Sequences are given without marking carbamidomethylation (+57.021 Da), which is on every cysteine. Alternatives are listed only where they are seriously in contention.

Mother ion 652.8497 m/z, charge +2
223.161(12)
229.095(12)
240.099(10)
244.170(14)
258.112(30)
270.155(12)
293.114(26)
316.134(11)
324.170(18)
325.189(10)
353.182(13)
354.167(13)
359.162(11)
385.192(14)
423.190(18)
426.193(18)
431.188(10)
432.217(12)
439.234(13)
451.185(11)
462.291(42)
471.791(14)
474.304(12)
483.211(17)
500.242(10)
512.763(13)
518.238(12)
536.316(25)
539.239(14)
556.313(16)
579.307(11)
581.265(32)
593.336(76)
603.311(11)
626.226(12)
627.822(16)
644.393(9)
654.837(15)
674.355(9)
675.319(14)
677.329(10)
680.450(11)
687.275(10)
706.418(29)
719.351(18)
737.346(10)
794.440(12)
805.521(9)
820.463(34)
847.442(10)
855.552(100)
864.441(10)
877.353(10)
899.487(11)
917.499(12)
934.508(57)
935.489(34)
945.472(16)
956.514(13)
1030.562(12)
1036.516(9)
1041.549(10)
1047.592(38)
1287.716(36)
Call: EQLNNLMTTLK
Assignment confidence: very strong
Modified residues: none; Elemental formula: C55H97N15O19S; Share of listed intensity explained: 32%; Bonds covered: 6 of 10; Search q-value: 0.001; Observed mass: 1303.685 Da; Residues the ladder does not order: E1-Q2, T8-K11
Explained peaks: y4 = 462.29, y5 = 593.34, y6 = 706.42, y7 = 820.46, y8 = 934.51, y9 = 1047.59, b2 = 258.11, y9-NH3 = 1030.56, b2-H2O = 240.10, b3-H2O = 353.18, b3-NH3 = 354.17, b5-H2O = 581.27

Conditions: Proteins were cut into peptides with trypsin. The peptides were measured on timsTOF Pro.